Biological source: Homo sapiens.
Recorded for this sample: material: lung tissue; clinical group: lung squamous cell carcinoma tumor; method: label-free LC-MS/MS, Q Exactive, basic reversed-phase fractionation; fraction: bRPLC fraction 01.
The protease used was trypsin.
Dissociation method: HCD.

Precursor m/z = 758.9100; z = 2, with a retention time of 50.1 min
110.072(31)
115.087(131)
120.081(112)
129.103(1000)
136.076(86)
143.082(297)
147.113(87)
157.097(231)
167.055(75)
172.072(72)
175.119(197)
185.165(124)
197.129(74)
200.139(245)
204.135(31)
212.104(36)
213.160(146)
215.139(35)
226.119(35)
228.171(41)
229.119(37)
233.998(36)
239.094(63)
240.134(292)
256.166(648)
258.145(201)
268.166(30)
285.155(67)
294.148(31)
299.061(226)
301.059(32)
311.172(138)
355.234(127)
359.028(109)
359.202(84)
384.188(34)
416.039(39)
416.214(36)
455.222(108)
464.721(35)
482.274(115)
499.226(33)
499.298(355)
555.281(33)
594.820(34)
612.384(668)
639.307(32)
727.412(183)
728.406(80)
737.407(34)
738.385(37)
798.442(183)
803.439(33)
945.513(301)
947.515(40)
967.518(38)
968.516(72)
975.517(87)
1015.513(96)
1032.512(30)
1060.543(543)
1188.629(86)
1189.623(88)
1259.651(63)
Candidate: [+43.0058]-LTAKDFADIPNLR (confident)
Mods: carbamylation on the N-terminus
Chemical formula: C67H109N19O21
Calculated mass: 1515.8045 Da
Precursor mass error: +0.6 ppm
Share of listed intensity explained: 59%
Bonds covered: 10 of 12
Protein: Mimecan (OGN, P20774)
Peak identities:
a1	129.103
y5	612.384
y9	1060.543
y4	499.298
y8	945.513
b2-H2O	240.134
internal-AK	200.139
b1	157.097
b2	258.145
y1	175.119
y7	798.442
y6	727.412
b3-H2O	311.172
y4-NH3	482.274
imm(F)	120.081
y10+i	1189.623
y10	1188.629
internal-DI	229.119
internal-TAKD	416.214
internal-PN	212.104
y10²⁺	594.820
b5-NH3	555.281